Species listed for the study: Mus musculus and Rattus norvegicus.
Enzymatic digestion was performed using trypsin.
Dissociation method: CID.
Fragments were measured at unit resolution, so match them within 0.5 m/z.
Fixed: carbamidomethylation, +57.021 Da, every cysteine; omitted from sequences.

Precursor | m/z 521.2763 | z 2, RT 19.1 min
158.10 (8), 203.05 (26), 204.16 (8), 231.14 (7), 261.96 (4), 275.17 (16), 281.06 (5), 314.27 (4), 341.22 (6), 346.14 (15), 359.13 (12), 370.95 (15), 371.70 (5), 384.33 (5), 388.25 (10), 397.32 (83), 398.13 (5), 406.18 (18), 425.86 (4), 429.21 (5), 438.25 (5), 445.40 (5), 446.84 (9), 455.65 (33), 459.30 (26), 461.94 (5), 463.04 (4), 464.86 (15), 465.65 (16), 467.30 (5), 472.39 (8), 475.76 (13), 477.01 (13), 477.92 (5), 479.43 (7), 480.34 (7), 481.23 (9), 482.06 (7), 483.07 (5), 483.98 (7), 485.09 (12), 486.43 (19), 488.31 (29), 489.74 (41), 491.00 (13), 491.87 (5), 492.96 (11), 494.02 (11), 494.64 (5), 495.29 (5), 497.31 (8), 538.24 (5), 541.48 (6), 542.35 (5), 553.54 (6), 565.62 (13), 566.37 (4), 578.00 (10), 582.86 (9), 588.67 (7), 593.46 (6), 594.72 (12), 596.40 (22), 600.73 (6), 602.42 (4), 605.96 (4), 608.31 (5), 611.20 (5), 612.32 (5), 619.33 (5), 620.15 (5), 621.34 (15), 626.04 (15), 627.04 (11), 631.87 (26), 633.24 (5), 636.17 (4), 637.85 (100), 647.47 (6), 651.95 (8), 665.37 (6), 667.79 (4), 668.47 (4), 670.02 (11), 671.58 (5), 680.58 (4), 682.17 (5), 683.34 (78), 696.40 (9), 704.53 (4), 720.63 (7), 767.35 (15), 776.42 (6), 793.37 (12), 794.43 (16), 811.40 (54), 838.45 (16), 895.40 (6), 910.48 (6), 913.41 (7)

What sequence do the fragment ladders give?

Precursor record: m/z 521.2763 | charge 2+ | neutral mass 1040.538 Da.

y ions read from the C-terminal end; the starting point is water plus a proton (19.018):
y2 204.16: +185.14 = possibly A + N, or G + K/Q (order not shown)
y3 275.17: +71.01 = A
y4 346.14: +70.97 = A
y5 459.30: +113.16 = L/I
y6 596.40: +137.10 = H
y7 683.34: +86.94 = S
y8 811.40: +128.06 = K/Q
y9 910.48: +99.08 = V
Last y ion to MH+: 131.07 = M

In the b series, reading runs from the N-terminus and begins at a proton (1.007):
b2 231.14: +230.13 = possibly D + D, or E + T, or M + V (order not shown)
b3 359.13: +127.99 = K/Q
b? 696.40: +337.27 = a gap, left open
b? 767.35: +70.95 = A
b? 838.45: +71.10 = A
b? 895.40: +56.95 = G
MH+ minus water minus the last b ion: 128.13 = K/Q

We match the spectrum to MVQSHLAAGK, calculated mass 1040.544 Da. Note that the steps do not separate L from I or K from Q.

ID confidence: very strong
Explained peaks: y2 = 204.16; y3 = 275.17; y4 = 346.14; y5 = 459.30; y6 = 596.40; y7 = 683.34; y8 = 811.40; y8²⁺ = 406.18; y9 = 910.48; y9²⁺ = 455.65; b2 = 231.14; b3 = 359.13; b6 = 696.40; b7 = 767.35; b8 = 838.45; b9 = 895.40; y7-H2O = 665.37; y8-H2O = 793.37; y8-NH3 = 794.43; y8-H2O²⁺ = 397.32; b3-H2O = 341.22; b4-NH3 = 429.21; a2 = 203.05